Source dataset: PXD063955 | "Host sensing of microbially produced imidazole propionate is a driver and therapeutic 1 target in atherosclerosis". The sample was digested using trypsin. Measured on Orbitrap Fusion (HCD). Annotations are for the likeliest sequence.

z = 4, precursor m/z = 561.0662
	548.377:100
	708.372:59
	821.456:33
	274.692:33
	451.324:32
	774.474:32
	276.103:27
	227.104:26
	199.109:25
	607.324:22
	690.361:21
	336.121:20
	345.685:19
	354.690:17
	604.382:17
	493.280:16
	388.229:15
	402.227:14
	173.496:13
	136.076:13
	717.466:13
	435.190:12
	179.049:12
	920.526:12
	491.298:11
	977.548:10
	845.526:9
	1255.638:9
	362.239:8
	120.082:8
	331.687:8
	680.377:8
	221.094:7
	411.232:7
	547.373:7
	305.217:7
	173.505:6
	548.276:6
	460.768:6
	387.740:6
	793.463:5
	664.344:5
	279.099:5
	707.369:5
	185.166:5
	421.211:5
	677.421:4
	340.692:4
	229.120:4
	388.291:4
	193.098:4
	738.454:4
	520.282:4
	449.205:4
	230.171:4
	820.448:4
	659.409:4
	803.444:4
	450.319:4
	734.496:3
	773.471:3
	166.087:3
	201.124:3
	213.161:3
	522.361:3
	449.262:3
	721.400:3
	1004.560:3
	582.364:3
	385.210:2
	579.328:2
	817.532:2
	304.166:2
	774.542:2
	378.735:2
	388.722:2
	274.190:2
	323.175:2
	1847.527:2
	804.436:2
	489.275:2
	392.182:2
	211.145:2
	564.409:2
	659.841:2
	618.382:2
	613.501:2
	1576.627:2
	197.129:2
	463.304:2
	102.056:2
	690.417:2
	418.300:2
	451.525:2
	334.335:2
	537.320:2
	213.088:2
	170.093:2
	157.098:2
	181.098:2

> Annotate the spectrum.
451.324  y1+
548.377  y2+
274.692  y2++
677.421  y3+
774.474  y4+
387.740  y4++
362.239  b1+
493.280  b2+
607.324  b3+
708.372  b4+
821.456  b5+
920.526  b6+
977.548  b7+
1255.638  b9+
659.409  y3-H2O+
378.735  y4-H2O++
690.361  b4-H2O+
803.444  b5-H2O+
804.436  b5-NH3+
579.328  a3+
680.377  a4+
793.463  a5+
157.098  VG internal
185.166  LV-CO internal
193.098  GY-CO internal
197.129  VP internal
199.109  PE-CO internal
201.124  DL-CO internal
213.161  LV internal
221.094  GY internal
227.104  PE internal
229.120  DL internal
279.099  YD internal
336.121  GYD internal
392.182  YDL internal
435.190  VGYD internal
449.205  GYDL internal
102.056  immonium E
136.076  immonium Y
305.217  whole tag

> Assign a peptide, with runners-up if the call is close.
(tmtpro)-GMNTLVGYDLVPEPK(tmtpro) - confident, 99%

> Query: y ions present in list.
y1, y2, y3 and y4.

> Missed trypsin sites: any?
Zero.